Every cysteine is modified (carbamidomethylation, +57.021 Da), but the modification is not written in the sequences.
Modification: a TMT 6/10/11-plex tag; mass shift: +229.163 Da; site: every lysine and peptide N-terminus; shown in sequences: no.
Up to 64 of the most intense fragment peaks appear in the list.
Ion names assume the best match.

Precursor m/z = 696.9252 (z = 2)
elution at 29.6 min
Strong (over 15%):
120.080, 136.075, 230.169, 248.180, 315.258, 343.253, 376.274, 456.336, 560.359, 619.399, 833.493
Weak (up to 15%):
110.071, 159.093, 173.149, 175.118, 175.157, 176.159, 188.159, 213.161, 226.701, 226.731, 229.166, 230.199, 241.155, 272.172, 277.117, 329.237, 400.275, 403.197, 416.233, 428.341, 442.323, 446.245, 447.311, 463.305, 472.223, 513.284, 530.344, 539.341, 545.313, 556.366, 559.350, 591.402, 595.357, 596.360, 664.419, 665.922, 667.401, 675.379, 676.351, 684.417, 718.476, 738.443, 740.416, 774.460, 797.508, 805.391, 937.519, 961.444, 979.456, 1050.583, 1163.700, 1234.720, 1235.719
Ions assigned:
| m/z | ion |
|---|---|
| 376.274 | y1 +K |
| 463.305 | y2 +S |
| 560.359 | y3 +P |
| 675.379 | y4 +D |
| 774.460 | y5 +V |
| 937.519 | y6 +Y |
| 343.253 | b1 +L |
| 456.336 | b2 +I |
| 619.399 | b3 +Y |
| 833.493 | b5 +VD |
| 315.258 | a1 |
| 428.341 | a2 |
| 591.402 | a3 |
| 136.075 | imm. Y |
| 230.169 | whole tag |
Ranked matches: {"LIYVDPSK": "99%"}
Mods: only the fixed ones; Elemental formula: C60[13C]8H111N11[15N]2O17; Theoretical neutral mass: 1391.8430 Da; Matched intensity: 59%; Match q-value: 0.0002; Precursor neutral mass: 1391.836 Da; Order not fixed by the main ion series: none

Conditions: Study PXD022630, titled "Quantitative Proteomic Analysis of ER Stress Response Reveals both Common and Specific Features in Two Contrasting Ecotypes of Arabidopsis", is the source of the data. Taxonomy: Arabidopsis thaliana. Conditions of this sample: material: whole seedlings. The proteins had been digested by trypsin. Spectra from Q Exactive, fragmentation method HCD.